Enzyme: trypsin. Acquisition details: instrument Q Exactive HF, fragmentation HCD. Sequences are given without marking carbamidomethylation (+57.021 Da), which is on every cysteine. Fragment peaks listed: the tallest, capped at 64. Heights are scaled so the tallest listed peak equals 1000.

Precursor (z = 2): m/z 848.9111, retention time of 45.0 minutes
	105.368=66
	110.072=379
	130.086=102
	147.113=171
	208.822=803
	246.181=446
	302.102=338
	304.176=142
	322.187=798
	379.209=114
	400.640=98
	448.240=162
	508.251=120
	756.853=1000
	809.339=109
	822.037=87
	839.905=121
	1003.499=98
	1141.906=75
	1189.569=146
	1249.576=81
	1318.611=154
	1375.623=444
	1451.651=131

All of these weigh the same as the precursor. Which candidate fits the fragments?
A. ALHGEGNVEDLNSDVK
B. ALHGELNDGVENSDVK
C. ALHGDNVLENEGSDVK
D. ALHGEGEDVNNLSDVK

D. For the b and y ions, the match counts are 12 for A, 12 for B, 10 for C and 14 for D.

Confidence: 99%
Ions assigned:
m/z 110.072: imm(H)
m/z 130.086: y1-NH3
m/z 147.113: y1
m/z 246.181: y2
m/z 304.176: b3-H2O
m/z 322.187: b3
m/z 379.209: b4
m/z 448.240: y4
m/z 508.251: b5
m/z 756.853: y14²⁺
m/z 809.339: b8
m/z 839.905: parent-H2O²⁺
m/z 1003.499: y9
m/z 1189.569: y11
m/z 1249.576: b12
m/z 1318.611: y12
m/z 1375.623: y13
m/z 1451.651: b14